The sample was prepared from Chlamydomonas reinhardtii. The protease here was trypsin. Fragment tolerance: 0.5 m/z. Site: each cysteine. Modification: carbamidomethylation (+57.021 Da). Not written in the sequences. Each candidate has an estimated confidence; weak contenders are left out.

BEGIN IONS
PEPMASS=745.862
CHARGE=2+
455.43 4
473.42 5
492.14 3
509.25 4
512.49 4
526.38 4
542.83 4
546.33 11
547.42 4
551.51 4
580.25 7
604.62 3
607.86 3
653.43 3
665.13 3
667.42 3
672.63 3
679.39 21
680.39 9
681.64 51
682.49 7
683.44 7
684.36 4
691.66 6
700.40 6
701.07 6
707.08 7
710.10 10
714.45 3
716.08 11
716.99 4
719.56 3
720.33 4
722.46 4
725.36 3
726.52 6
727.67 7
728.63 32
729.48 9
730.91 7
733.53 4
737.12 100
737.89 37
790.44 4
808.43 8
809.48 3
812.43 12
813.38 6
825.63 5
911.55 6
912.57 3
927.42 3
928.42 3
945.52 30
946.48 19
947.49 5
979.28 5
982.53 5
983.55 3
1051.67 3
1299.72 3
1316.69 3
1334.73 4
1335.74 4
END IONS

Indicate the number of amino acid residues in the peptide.
12 residues in total.

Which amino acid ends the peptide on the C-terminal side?
Arginine, written R.

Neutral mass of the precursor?
1489.709 Da = 2 × (m/z − 1.00728).

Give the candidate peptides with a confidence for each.
#1 EFIRHEVASCSR	secure, 99%

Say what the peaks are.
737.12	prec-18^2
681.64	y11^2
945.52	y8
679.39	y6
946.48	y8 iso1
812.43	b6
546.33	b4
680.39	y6 iso1
808.43	y7
580.25	y5
683.44	b5
813.38	b6 iso1
911.55	b7
982.53	b8
509.25	y4
547.42	b4 iso1
684.36	b5 iso1
790.44	y7-18
927.42	y8-18
809.48	y7 iso1
1299.72	b11-17
983.55	b8 iso1
607.86	y10^2
912.57	b7 iso1
1051.67	b9-18
1316.69	b11